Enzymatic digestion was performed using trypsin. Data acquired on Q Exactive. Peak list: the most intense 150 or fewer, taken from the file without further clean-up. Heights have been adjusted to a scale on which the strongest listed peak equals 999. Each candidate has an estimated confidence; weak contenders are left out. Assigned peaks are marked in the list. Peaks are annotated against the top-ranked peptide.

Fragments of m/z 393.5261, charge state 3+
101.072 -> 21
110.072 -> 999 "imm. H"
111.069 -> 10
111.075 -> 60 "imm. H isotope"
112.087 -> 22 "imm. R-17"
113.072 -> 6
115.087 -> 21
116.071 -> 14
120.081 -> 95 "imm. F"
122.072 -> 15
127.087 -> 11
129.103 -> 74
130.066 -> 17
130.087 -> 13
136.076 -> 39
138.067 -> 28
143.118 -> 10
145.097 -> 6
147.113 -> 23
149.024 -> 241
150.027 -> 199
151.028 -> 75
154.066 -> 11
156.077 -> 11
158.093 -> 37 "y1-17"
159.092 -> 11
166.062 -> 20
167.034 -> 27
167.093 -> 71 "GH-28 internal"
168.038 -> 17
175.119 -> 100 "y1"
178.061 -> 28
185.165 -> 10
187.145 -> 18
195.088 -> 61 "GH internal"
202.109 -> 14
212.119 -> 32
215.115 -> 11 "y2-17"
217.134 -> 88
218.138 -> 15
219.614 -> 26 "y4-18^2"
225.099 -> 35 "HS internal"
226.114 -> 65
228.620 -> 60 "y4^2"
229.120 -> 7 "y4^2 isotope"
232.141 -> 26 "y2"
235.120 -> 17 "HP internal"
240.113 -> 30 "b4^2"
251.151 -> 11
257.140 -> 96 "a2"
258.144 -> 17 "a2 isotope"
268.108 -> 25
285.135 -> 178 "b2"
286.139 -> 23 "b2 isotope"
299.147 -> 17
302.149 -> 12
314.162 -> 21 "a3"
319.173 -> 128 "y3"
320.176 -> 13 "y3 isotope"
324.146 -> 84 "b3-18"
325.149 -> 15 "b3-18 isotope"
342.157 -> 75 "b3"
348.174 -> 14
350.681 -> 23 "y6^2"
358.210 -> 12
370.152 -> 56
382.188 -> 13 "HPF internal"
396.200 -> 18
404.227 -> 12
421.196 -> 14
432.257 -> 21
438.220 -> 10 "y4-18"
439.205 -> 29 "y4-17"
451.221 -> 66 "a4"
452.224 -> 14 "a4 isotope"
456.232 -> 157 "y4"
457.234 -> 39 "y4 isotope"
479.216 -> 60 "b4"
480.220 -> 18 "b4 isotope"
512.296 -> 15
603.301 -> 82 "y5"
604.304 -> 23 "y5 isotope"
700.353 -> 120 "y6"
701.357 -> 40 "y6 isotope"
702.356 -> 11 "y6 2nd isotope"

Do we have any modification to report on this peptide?
No reportable modification.

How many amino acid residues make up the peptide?
10 residues long.

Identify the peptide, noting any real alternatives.
HFGHPFHSGR
Confidence: confident, 99%
Close rivals: none close